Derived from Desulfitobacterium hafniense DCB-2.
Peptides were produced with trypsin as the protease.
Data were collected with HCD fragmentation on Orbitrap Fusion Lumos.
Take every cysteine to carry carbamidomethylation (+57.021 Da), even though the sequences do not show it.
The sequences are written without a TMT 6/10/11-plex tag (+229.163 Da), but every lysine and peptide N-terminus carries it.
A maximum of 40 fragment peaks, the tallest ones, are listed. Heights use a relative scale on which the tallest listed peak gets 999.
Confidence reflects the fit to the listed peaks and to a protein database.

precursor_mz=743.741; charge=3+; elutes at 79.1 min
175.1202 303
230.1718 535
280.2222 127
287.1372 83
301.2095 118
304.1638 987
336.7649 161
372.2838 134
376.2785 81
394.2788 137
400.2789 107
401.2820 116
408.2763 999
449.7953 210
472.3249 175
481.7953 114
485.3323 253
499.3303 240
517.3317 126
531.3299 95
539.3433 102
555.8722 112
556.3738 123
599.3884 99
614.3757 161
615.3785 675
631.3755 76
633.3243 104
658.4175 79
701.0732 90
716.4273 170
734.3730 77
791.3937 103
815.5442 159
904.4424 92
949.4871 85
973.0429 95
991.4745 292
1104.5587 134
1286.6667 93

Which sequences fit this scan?
KIDM(ox)VISSM(ox)TITDER (very high, 99%)

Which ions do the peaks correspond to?
y1 (175.1202), tag ion (230.1718), y2-NH3 (287.1372), y2 (304.1638), b3++ (408.2763), b4++ (481.7953), b5++ (531.3299), y5 (633.3243), y6 (734.3730), b3 (815.5442), y8-CH4SO (904.4424), y9-CH4SO (991.4745), y10-CH4SO (1104.5587)